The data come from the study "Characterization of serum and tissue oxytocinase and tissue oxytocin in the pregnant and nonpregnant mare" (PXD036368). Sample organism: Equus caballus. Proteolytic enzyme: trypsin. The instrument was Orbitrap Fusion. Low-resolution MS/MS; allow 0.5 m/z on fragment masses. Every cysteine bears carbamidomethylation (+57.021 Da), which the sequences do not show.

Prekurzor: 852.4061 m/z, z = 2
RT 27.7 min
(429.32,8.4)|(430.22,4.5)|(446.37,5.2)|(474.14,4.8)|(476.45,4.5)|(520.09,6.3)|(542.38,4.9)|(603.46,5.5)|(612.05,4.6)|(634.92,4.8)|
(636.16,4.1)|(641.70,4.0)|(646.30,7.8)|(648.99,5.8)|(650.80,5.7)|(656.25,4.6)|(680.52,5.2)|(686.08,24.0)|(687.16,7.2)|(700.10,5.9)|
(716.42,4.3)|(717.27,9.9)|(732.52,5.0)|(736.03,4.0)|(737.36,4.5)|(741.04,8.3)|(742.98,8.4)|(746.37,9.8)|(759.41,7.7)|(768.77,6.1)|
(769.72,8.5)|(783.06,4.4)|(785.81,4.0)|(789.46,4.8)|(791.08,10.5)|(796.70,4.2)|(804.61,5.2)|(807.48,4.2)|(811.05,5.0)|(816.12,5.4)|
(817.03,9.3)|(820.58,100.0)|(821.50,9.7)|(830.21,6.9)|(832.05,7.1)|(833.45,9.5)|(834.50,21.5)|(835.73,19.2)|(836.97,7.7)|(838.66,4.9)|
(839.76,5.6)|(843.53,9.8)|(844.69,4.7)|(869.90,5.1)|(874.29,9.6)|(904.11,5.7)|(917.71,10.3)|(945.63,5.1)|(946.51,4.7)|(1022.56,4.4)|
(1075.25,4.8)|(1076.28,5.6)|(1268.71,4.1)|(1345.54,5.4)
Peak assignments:
746.37,y6+
843.53,p-H2O++
874.29,y7+
741.04,b6-H2O+
646.30,b5+
759.41,b6+
830.21,b7+
1345.54,b11+
945.63,y8+
Top hit: (-17.03)-QEEEM(+15.99)IAKEEELVK
Reliability: 0.90
Modified residues: cyclisation to pyroglutamate on the N-terminus and oxidation on M5; Chemical formula: C72H118N16O29S; Theoretical neutral mass: 1702.7971 Da; Share of listed intensity explained: 13%; Backbone bonds with an ion: 5 of 13; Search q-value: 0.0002; Precursor neutral mass: 1702.798 Da; Order not fixed by the main ion series: Q1-M5, L12-K14